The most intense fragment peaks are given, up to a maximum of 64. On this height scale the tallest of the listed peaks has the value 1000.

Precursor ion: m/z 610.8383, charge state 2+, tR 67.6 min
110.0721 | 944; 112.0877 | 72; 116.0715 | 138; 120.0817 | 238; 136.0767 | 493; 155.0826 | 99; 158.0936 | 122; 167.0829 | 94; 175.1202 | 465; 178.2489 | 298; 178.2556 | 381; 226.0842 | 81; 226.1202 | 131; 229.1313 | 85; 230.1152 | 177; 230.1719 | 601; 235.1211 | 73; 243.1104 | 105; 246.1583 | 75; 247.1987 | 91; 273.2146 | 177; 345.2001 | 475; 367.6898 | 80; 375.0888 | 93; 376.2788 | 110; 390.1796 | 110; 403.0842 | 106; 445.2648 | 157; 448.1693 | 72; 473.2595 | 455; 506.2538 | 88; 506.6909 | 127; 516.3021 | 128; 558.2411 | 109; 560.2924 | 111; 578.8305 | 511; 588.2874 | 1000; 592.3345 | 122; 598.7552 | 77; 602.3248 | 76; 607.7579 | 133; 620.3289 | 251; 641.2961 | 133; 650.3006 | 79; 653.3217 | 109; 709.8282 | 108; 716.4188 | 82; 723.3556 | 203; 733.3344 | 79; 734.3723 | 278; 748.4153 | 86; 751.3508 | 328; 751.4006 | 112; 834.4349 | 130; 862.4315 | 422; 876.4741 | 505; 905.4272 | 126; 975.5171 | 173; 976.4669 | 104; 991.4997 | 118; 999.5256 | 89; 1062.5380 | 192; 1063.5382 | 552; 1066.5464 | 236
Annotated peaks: y(1) at 175.12, y(2) at 246.16, y(6) at 748.42, y(7) at 876.47, b(1) at 345.20, b(2) at 473.26, b(3) at 620.33, b(4) at 734.37, b(5) at 862.43, b(6) at 975.52, y(1)-NH3 at 158.09, y(2)-NH3 at 229.13, a(2) at 445.26, a(3) at 592.33, a(5) at 834.43, prec-NH3(2+) at 602.32, int. QFN at 390.18, immonium R-NH3 at 112.09, immonium F at 120.08, tag ion at 230.17
First choice: [TMT6plex]-DQFNQLAR (confidence 99%)
Modified residues: a TMT 6/10/11-plex tag on the N-terminus | Molecular formula: C50[13C]4H86N15[15N]O16 | Precursor error: +8.9 ppm | Matched intensity: 36% | Bond coverage: 7 of 7 | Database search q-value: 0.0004 | Protein: Flagellar hook-associated protein 1 (flgK, B8FTW0) | Measured neutral mass: 1219.662 Da

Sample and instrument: Sample organism: Desulfitobacterium hafniense DCB-2. Experimental condition: strain: DCB-2; material: cells; extract: OFF-Gel peptide fraction; fraction: 04. Protease used: trypsin. Mass spectrometer: Orbitrap Fusion Lumos. Fragmentation method: HCD.